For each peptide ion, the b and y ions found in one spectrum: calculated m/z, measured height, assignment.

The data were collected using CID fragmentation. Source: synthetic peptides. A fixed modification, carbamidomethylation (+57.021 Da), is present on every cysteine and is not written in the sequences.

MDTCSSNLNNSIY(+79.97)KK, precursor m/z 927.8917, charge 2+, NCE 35
275.208 (1) y2
348.122 (3) b3
508.153 (4) b4
518.237 (22) y3
595.185 (2) b5
630.803 (4) y10++
631.321 (7) y4
674.319 (11) y11++
682.217 (4) b6
718.354 (15) y5
754.334 (8) y12++
796.260 (34) b7
804.858 (100) y13++
832.396 (13) y6
854.839 (2) b14++
862.371 (10) y14++
909.344 (37) b8
946.439 (17) y7
1023.387 (3) b9
1059.523 (14) y8
1137.430 (4) b10
1173.566 (13) y9
1224.462 (2) b11
1260.598 (16) y10
1337.546 (4) b12
1347.630 (14) y11
1580.576 (2) b13
1708.671 (2) b14

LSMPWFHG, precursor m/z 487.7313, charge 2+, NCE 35
201.123 (13) b2
213.098 (3) y2
273.627 (1) y4++
322.153 (5) y5++
332.164 (5) b3
360.167 (3) y3
387.673 (63) y6++
429.217 (2) b4
431.189 (5) y7++
450.215 (5) b7++
546.246 (3) y4
615.296 (2) b5
643.299 (100) y5
774.339 (34) y6
861.371 (8) y7

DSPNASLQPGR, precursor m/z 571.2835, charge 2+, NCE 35
175.119 (3) y1
285.672 (1) y5++
329.193 (57) y3
414.162 (2) b4
457.252 (20) y4
470.254 (100) y9++
485.199 (12) b5
513.770 (23) y10++
657.368 (19) y6
685.315 (11) b7
728.405 (3) y7
813.374 (38) b8
842.448 (2) y8
939.501 (1) y9
967.448 (2) b10

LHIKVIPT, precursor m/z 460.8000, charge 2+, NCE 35
246.668 (3) b4++
251.150 (53) b2
279.186 (3) y5++
330.202 (20) y3
364.234 (17) b3
401.271 (2) b7++
404.258 (100) y7++
429.271 (20) y4
492.329 (5) b4
557.366 (17) y5
591.398 (10) b5
670.450 (69) y6
704.482 (2) b6
807.509 (7) y7

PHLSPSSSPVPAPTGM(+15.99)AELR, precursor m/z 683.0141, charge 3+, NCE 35
288.203 (2) y2
397.196 (1) b8++
417.246 (1) y3
435.235 (2) b4
445.722 (36) b9++
481.242 (8) y9++
488.283 (1) y4
495.256 (26) b10++
529.769 (100) y10++
532.288 (1) b5
543.783 (6) b11++
579.301 (31) y11++
619.320 (3) b6
627.828 (12) y12++
635.318 (4) y5
671.345 (11) y13++
692.340 (3) y6
706.352 (2) b7
706.862 (1) b15++
714.861 (1) y14++
758.377 (1) y15++
780.380 (1) b16++
793.387 (13) y7
806.904 (3) y16++
815.898 (2) b17++
850.420 (1) y17++
880.420 (3) b18++
890.437 (30) b9
906.962 (1) y18++
936.962 (2) b19++
961.477 (4) y9
989.505 (74) b10
1058.530 (37) y10
1157.595 (8) y11

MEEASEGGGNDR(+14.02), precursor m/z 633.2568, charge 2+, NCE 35
189.135 (5) y1
261.090 (5) b2
295.138 (1) y6++
304.162 (9) y2
390.133 (8) b3
403.175 (4) y8++
418.204 (5) y3
438.694 (3) y9++
461.170 (18) b4
475.226 (22) y4
503.215 (3) y10++
532.247 (70) y5
548.202 (15) b5
567.737 (10) y11++
589.269 (100) y6
677.245 (30) b6
718.311 (29) y7
734.266 (10) b7
791.288 (14) b8
805.344 (44) y8
848.309 (2) b9
962.352 (6) b10
1005.423 (2) y10
1077.379 (13) b11

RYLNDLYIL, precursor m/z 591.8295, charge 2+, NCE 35
245.186 (33) y2
408.249 (7) y3
433.256 (3) b3
469.740 (34) b7++
521.333 (2) y4
526.282 (84) b8++
547.299 (4) b4
662.326 (2) b5
775.410 (13) b6
938.473 (100) b7
1051.557 (9) b8

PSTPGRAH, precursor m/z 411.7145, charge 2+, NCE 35
156.077 (57) y1
185.092 (10) b2
269.148 (24) y5++
286.140 (26) b3
298.661 (8) b6++
319.672 (11) y6++
334.180 (96) b7++
383.215 (10) y3
440.236 (6) y4
537.289 (100) y5
596.315 (2) b6
638.337 (28) y6
667.352 (11) b7
725.369 (12) y7

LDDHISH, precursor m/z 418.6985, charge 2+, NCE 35
156.077 (25) y1
229.118 (15) b2
243.109 (19) y2
247.130 (13) y4++
297.648 (3) b5++
304.643 (100) y5++
344.145 (16) b3
356.193 (21) y3
362.156 (52) y6++
481.204 (11) b4
493.252 (24) y4
594.288 (17) b5
608.279 (43) y5
681.320 (23) b6
723.306 (26) y6

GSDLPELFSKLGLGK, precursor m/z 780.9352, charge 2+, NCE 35
260.088 (6) b3
317.218 (2) y3
351.729 (1) y7++
373.172 (7) b4
374.240 (8) y4
470.225 (1) b5
481.805 (4) y9++
487.324 (10) y5
537.777 (3) b10++
546.327 (3) y10++
594.853 (95) y11++
599.267 (5) b6
615.419 (12) y6
622.830 (4) b12++
651.395 (75) y12++
679.372 (4) b13++
702.451 (27) y7
707.882 (5) b14++
708.909 (14) y13++
712.351 (6) b7
752.424 (33) y14++
849.519 (34) y8
859.420 (9) b8
946.452 (6) b9
962.603 (20) y9
1074.547 (3) b10
1091.646 (10) y10
1187.631 (11) b11
1188.699 (100) y11
1244.652 (3) b12
1301.783 (5) y12
1357.736 (11) b13
1414.758 (8) b14

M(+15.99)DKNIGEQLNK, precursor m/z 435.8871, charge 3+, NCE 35
147.113 (8) y1
187.624 (12) y3++
251.653 (12) y4++
261.156 (23) y2
309.649 (15) b5++
316.174 (12) y5++
338.160 (31) b6++
344.685 (31) y6++
374.240 (46) y3
391.165 (8) b3
401.227 (19) y7++
402.681 (100) b7++
458.248 (12) y8++
466.711 (65) b8++
502.298 (81) y4
505.208 (38) b4
522.296 (12) y9++
523.253 (38) b9++
579.809 (35) y10++
618.292 (38) b5
631.341 (65) y5
675.313 (15) b6
688.362 (88) y6
804.356 (12) b7

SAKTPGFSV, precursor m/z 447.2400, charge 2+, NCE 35
159.076 (32) b2
205.118 (44) y2
287.171 (5) b3
345.184 (2) b7++
352.187 (6) y3
368.205 (2) y7++
388.219 (71) b4
403.724 (3) y8++
409.208 (4) y4
485.272 (2) b5
506.261 (23) y5
542.293 (3) b6
607.309 (9) y6
689.362 (62) b7
735.404 (100) y7
776.394 (20) b8
806.441 (2) y8

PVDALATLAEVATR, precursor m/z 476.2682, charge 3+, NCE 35
175.119 (33) y1
276.167 (58) y2
288.161 (33) y5++
323.680 (17) y6++
347.204 (100) y3
380.222 (17) y7++
383.193 (42) b4
430.745 (17) y8++
446.272 (67) y4
496.277 (8) b5
567.314 (33) b6
575.315 (100) y5
646.352 (75) y6
665.372 (25) y13++
668.361 (33) b7
781.445 (25) b8
981.525 (33) b10